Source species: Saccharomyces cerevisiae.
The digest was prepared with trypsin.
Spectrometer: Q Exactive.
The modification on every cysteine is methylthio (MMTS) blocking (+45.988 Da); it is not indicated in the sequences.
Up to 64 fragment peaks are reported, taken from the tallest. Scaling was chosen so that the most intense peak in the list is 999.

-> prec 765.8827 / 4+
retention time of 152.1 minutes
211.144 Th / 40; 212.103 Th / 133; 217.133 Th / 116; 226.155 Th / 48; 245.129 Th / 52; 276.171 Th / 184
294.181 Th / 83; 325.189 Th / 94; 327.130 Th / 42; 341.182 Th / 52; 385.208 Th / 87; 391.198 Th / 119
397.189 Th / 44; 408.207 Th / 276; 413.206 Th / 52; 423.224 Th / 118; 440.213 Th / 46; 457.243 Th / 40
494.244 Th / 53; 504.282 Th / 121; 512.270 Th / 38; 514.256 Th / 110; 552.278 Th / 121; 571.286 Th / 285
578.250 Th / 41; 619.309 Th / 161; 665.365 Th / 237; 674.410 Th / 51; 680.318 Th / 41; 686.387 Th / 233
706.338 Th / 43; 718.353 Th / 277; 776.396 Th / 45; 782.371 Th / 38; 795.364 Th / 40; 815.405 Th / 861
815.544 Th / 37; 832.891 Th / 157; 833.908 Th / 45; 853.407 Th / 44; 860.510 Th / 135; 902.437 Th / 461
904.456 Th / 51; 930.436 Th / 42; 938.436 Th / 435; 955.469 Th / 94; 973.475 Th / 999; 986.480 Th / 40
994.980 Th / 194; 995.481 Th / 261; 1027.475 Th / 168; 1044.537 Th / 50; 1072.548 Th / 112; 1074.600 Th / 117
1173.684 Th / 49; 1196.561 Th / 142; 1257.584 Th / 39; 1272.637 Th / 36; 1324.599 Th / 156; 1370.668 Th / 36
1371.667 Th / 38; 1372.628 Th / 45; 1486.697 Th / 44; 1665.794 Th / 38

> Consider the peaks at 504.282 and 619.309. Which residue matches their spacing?
The step is 115.027; asparagine (N) with deamidation has residue mass 115.027 and matches it.

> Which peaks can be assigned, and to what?
294.18 y2
457.24 y3
571.29 y5
718.35 y6
815.41 y7
408.21 y7(2+)
902.44 y8
973.48 y9
1072.55 y10
276.17 b2
391.20 b3
504.28 b4
619.31 b5
706.34 b6
853.41 b7
1324.60 b11
832.89 b14(2+)
938.44 b16(2+)
994.98 b17(2+)
440.21 y3-NH3
955.47 y9-H2O
986.48 b17-NH3(2+)
212.10 int PN
217.13 int PF-CO
226.16 int PK
245.13 int PF
325.19 int PNL
327.13 int DPN
341.18 int PKD
552.28 int PKDPN
995.48 b17(2+) isotope

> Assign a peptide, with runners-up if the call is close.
{"FKDLN[Deamidated]SFLDDQPKDPNLVASPFGGYFK": "99%"}